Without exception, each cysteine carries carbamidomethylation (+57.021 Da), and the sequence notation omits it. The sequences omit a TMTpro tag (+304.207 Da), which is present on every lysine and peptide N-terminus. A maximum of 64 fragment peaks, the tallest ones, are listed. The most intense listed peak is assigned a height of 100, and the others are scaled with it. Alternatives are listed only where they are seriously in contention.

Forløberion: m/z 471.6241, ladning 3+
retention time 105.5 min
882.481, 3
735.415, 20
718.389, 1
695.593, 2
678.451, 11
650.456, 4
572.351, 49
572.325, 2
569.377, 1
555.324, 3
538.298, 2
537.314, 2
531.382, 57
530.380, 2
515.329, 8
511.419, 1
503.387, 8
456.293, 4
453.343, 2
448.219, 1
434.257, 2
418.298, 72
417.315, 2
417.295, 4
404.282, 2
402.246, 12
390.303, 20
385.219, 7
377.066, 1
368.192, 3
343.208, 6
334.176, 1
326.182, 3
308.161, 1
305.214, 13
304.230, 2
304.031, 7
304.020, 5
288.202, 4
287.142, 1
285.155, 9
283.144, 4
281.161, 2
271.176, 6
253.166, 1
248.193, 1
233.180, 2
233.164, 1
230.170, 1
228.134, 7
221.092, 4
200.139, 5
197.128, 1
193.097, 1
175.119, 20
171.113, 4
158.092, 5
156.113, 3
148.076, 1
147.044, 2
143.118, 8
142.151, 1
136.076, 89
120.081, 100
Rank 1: LLFYGLNLR - 99%
Calculated monoisotopic mass: 1411.8512 Da
Error: -0.5 ppm
Cleavages seen: 8 of 8
Protein match: Long-chain fatty acid transport protein 5 (Slc27a5, Q9ES38)
Position in protein: 97-105
Peak identities: 120.081 F immonium, 136.076 Y immonium, 143.118 GL-CO internal, 158.092 y1-NH3, 171.113 GL internal, 175.119 y1, 193.097 YG-CO internal, 200.139 LN-CO internal, 221.092 YG internal, 228.134 LN internal, 271.176 y2-NH3, 285.155 GLN internal, 288.202 y2, 305.214 cleaved tag, 334.176 YGL internal, 385.219 y3-NH3, 390.303 a1, 402.246 y3, 418.298 b1, 448.219 YGLN internal, 503.387 a2, 515.329 y4, 531.382 b2, 555.324 y5-NH3, 572.351 y5, 650.456 a3, 678.451 b3, 718.389 y6-NH3, 735.415 y6, 882.481 y7

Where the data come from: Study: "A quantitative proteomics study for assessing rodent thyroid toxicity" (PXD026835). Sample origin: Rattus norvegicus. Conditions of this sample: strain: Wistar (RjHan:WI), male; material: liver; fraction: 1. Digestion enzyme: trypsin. Instrument used: Q Exactive HF. Fragmentation used: HCD.